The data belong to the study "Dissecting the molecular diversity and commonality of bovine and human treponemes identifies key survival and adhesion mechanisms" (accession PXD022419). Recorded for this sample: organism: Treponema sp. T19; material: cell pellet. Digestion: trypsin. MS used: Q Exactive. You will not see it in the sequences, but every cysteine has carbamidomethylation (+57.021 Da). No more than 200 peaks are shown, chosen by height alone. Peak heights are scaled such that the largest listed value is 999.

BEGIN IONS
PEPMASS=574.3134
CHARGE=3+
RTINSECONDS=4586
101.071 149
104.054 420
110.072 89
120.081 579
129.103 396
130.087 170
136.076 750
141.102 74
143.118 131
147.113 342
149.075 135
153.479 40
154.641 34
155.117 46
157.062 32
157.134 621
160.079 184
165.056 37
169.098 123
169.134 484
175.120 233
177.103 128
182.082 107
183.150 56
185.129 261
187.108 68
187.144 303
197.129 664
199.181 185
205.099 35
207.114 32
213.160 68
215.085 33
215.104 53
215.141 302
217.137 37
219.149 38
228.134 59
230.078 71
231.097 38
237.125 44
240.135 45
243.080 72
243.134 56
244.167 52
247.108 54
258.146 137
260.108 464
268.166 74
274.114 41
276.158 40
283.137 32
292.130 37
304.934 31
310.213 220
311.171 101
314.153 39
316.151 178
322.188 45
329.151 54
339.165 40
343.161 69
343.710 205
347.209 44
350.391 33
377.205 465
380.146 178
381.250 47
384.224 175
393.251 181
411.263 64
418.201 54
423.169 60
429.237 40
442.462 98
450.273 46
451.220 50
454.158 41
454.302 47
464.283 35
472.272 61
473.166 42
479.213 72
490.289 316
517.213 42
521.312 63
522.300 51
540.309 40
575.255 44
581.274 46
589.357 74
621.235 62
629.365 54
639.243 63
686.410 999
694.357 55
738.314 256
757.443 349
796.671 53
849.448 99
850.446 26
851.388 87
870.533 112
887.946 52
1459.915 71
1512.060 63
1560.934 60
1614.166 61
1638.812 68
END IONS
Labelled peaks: 686.410 = y6, 136.076 = imm. Y, 377.205 = y3, 260.108 = b2, 104.054 = imm. M, 129.103 = y1-H2O, 757.443 = y7, 147.113 = y1, 490.289 = y4, 738.314 = b6, 310.213 = int. PVL, 343.710 = y6 2+, 316.151 = int. TDV, 380.146 = int. YTD, 130.087 = y1-NH3, 101.071 = imm. Q, 258.146 = y2-H2O, 870.533 = y8, 589.357 = y5, 268.166 = int. APV, 479.213 = int. YTDV, 243.080 = b2-NH3, 411.263 = int. PVLT, 639.243 = b5, 621.235 = b5-H2O, 472.272 = y4-H2O, 423.169 = b3, 381.250 = int. IAPV, 276.158 = y2, 429.237 = int. TDVI, 540.309 = int. PVLTE
Candidate: MQYTDVIIAPVLTEK [almost certain, 99%]
Mods: none | From protein: Large ribosomal subunit protein uL23 (rplW, A0AA87NTN3) | Location: 1-15 | Neutral mass: 1719.918 Da